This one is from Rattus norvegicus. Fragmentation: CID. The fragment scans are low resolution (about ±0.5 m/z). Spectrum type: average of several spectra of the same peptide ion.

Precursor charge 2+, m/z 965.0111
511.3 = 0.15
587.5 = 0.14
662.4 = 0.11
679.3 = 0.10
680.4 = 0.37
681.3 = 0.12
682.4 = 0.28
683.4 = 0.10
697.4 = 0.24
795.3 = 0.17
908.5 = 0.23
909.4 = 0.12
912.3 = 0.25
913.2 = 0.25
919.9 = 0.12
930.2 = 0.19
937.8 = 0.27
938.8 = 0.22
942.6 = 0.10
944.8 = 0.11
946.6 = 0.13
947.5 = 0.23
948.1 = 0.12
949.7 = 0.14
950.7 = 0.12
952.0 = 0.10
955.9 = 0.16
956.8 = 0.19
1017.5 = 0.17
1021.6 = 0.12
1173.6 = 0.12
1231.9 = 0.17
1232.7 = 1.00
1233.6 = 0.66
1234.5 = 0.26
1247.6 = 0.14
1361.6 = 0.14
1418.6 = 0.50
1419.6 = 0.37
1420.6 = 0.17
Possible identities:
- SPVNLGEPNILIC(cam)FIDK, 0.90
Molecular formula: C87H141N21O26S | Monoisotopic mass: 1928.0077 Da | Share of listed intensity explained: 56%
Fragment assignments: 511.3 b_5; 679.3 b_7-H2O; 680.4 b_7-NH3; 681.3 b_7-NH3 M+1; 682.4 y_5; 683.4 y_5 M+1; 697.4 b_7; 795.3 y_6; 908.5 y_7 or b_9; 955.9 prec-H2O++; 1021.6 y_8; 1232.7 y_10; 1233.6 y_10 M+1; 1247.6 b_12; 1361.6 y_11; 1418.6 y_12; 1419.6 y_12 M+1